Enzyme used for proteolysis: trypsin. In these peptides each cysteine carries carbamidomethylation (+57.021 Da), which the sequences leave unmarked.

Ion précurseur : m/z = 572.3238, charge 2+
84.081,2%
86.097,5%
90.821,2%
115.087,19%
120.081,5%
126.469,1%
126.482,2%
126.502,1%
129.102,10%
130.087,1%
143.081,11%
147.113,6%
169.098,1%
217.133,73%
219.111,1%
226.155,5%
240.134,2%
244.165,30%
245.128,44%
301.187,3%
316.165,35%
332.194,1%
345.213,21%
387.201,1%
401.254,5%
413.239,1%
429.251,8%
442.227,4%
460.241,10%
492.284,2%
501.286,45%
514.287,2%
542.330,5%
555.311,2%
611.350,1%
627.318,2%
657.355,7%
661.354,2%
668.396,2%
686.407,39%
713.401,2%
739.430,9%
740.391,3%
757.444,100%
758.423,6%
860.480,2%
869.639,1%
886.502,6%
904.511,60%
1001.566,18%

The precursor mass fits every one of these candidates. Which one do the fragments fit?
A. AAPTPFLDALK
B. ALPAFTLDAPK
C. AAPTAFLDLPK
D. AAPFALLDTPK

It is D, AAPFALLDTPK. Matched b and y ion counts: 6 for A, 2 for B, 7 for C and 12 for D.

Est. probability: 0.99
Annotated peaks: y1 +K 147.11; y2 +P 244.17; y3 +T 345.21; y4 +D 460.24; y6 +LL 686.41; y7 +A 757.44; y8 +F 904.51; y9 +P 1001.57; y9^2 501.29; b2 +AA 143.08; b3 +P 240.13; b4 +F 387.20; y1-18 129.10; y1-17 130.09; y2-18 226.16; y4-18 442.23; y5-18 555.31; y6-18 668.40; y7-18 739.43; y8-18 886.50; y9-18^2 492.28; a2 115.09; int AP 169.10; int PF-28 217.13; int FA 219.11; int PF 245.13; int APF 316.17; int FAL 332.19; int ALLD 413.24; int PFAL 429.25; int PFALL 542.33; int PFALLD 657.36; imm. K-17 84.08; imm. L/I 86.10; imm. F 120.08